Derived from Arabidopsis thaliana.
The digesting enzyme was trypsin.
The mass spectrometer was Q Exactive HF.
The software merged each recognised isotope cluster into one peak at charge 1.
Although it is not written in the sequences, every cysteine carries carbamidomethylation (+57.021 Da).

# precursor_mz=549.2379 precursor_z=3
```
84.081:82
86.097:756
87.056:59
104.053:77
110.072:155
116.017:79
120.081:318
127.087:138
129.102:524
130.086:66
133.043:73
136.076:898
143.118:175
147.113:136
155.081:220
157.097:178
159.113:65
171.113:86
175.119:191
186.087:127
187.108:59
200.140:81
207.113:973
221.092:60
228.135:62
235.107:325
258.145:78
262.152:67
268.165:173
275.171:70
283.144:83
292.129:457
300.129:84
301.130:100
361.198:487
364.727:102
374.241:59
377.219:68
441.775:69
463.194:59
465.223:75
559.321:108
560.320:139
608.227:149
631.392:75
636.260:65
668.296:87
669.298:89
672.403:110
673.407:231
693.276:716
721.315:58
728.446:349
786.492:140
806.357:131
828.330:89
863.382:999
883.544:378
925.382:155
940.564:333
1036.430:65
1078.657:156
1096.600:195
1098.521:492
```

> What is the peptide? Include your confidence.
HYFCIPCYNESR
Est. probability: 0.99

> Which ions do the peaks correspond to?
immonium L/I 86.097, immonium N 87.056, immonium H 110.072, immonium F 120.081, immonium C(cam) 133.043, immonium Y 136.076, y1 175.119, y2 262.152, b2 301.130, y7++ 463.194, b4 608.227, y5 668.296, b5 721.315, y6 828.330, y7 925.382